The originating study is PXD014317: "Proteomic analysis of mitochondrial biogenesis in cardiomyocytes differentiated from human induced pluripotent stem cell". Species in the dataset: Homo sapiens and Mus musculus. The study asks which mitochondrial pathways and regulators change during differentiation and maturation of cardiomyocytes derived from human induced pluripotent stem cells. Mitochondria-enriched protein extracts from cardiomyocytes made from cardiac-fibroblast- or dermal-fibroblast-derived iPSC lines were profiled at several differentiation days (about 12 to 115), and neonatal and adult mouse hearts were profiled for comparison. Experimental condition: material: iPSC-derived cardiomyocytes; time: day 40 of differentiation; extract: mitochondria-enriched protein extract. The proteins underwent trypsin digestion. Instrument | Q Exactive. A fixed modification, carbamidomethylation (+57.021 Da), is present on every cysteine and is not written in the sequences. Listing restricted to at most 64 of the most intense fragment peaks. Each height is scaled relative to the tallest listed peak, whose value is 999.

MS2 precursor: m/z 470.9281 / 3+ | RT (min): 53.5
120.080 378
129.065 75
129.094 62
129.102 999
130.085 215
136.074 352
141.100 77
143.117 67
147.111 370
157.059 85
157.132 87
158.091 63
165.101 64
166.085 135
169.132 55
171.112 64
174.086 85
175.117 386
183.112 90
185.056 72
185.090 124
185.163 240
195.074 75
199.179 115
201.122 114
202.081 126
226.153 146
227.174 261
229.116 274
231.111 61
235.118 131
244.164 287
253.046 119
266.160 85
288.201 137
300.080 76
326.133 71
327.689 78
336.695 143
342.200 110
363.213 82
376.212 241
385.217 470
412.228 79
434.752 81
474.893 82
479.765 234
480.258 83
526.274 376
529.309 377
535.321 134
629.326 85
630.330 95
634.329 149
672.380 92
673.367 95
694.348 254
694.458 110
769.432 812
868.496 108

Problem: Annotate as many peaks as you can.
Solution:
| m/z | ion |
|---|---|
| 147.111 | y1 |
| 244.164 | y2 |
| 535.321 | y4 |
| 672.380 | y5 |
| 336.695 | y5(2+) |
| 769.432 | y6 |
| 385.217 | y6(2+) |
| 868.496 | y7 |
| 434.752 | y7(2+) |
| 202.081 | b2 |
| 129.102 | y1-18 |
| 130.085 | y1-17 |
| 226.153 | y2-18 |
| 185.056 | b2-17 |
| 300.080 | b3-17 |
| 174.086 | a2 |
| 342.200 | internal DII |
| 363.213 | internal PHK |
| 526.274 | internal PHKY |
| 136.074 | immonium Y |

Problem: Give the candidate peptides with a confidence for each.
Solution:
- NSDIIVPHKYPK | 0.99